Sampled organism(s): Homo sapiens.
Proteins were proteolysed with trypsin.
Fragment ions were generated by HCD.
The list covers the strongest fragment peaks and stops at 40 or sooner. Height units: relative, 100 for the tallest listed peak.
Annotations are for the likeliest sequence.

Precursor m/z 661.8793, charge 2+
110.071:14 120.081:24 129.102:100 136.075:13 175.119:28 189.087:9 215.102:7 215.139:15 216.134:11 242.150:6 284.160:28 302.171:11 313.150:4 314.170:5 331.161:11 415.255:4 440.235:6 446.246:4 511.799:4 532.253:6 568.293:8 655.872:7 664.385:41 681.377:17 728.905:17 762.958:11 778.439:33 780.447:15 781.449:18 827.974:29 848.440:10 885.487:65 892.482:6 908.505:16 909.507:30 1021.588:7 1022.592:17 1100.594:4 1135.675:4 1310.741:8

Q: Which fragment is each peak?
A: 175.119 [y1]; 440.235 [y3]; 568.293 [y4]; 681.377 [y5]; 780.447 [y6]; 908.505 [y7]; 1021.588 [y8]; 189.087 [b2]; 302.171 [b3]; 415.255 [b4]; 446.246 [y7-NH3++]; 284.160 [b3-H2O]; 110.071 [imm. H]

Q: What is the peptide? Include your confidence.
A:
#1 STLLQVLQHQR [99%]

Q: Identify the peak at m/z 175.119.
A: That peak, m/z 175.119, is y1: the last residue (R), charge 1+.

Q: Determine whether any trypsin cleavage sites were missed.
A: Zero missed sites.